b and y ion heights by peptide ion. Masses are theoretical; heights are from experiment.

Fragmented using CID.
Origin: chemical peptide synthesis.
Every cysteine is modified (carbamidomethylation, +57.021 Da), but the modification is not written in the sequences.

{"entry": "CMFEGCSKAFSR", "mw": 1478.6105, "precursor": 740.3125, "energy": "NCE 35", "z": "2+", "peak_list": [[262.151, 6, "y2"], [292.078, 17, "b2"], [409.219, 16, "y3"], [428.211, 2, "y7^2"], [439.147, 33, "b3"], [456.721, 12, "y8^2"], [480.257, 36, "y4"], [521.243, 7, "y9^2"], [568.189, 15, "b4"], [594.777, 65, "y10^2"], [608.352, 15, "y5"], [609.741, 5, "b10^2"], [625.211, 10, "b5"], [653.257, 2, "b11^2"], [660.297, 16, "y11^2"], [695.383, 33, "y6"], [785.242, 3, "b6"], [855.414, 19, "y7"], [872.274, 2, "b7"], [912.436, 100, "y8"], [1000.369, 4, "b8"], [1041.478, 53, "y9"], [1071.406, 9, "b9"], [1188.547, 50, "y10"], [1218.474, 8, "b10"], [1305.506, 5, "b11"]]}

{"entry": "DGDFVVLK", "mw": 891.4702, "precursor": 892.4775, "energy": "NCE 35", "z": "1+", "peak_list": [[260.197, 4, "y2"], [288.083, 11, "b3"], [359.265, 38, "y3"], [435.151, 24, "b4"], [458.334, 10, "y4"], [534.219, 85, "b5"], [605.402, 100, "y5"], [633.288, 95, "b6"], [720.429, 7, "y6"], [746.372, 33, "b7"], [777.451, 89, "y7"]]}

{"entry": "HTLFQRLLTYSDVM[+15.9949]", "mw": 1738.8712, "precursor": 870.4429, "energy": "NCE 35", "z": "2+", "peak_list": [[265.122, 6, "y2"], [352.198, 1, "b3"], [380.149, 2, "y3"], [448.759, 3, "b7^2"], [467.181, 14, "y4"], [499.266, 2, "b4"], [505.301, 2, "b8^2"], [555.825, 5, "b9^2"], [627.325, 2, "b5"], [630.244, 13, "y5"], [637.356, 9, "b10^2"], [680.872, 9, "b11^2"], [731.292, 23, "y6"], [738.386, 97, "b12^2"], [783.426, 8, "b6"], [787.920, 100, "b13^2"], [844.376, 6, "y7"], [896.510, 8, "b7"], [957.460, 2, "y8"], [1009.594, 55, "b8"], [1110.642, 21, "b9"], [1113.561, 4, "y9"], [1241.620, 3, "y10"], [1273.705, 41, "b10"], [1360.737, 8, "b11"], [1388.688, 7, "y11"], [1475.764, 11, "b12"], [1501.772, 11, "y12"], [1574.833, 5, "b13"], [1602.820, 3, "y13"]]}

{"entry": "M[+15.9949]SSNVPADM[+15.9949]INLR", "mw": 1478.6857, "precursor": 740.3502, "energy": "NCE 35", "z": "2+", "peak_list": [[402.246, 2, "y3"], [436.150, 4, "b4"], [473.245, 2, "y8^2"], [515.330, 1, "y4"], [522.779, 1, "y9^2"], [535.218, 44, "b5"], [623.316, 1, "y11^2"], [662.365, 3, "y5"], [703.308, 2, "b7"], [777.392, 2, "y6"], [818.335, 1, "b8"], [848.429, 1, "y7"], [945.482, 100, "y8"], [1044.551, 5, "y9"], [1078.454, 2, "b10"], [1158.594, 3, "y10"], [1192.497, 1, "b11"], [1245.626, 2, "y11"], [1305.581, 2, "b12"]]}

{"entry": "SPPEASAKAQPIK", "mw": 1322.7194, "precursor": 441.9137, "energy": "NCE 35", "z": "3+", "peak_list": [[185.092, 7, "b2"], [457.277, 2, "y9^2"], [521.798, 3, "y10^2"], [570.325, 100, "y11^2"]]}

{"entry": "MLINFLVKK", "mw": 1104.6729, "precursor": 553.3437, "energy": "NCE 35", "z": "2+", "peak_list": [[245.132, 29, "b2"], [275.208, 9, "y2"], [358.216, 6, "b3"], [374.276, 7, "y3"], [374.739, 5, "y6^2"], [431.281, 41, "y7^2"], [472.259, 3, "b4"], [487.360, 33, "y4"], [619.327, 6, "b5"], [634.429, 16, "y5"], [732.411, 6, "b6"], [748.472, 63, "y6"], [831.480, 9, "b7"], [861.556, 100, "y7"], [959.575, 3, "b8"], [974.640, 14, "y8"]]}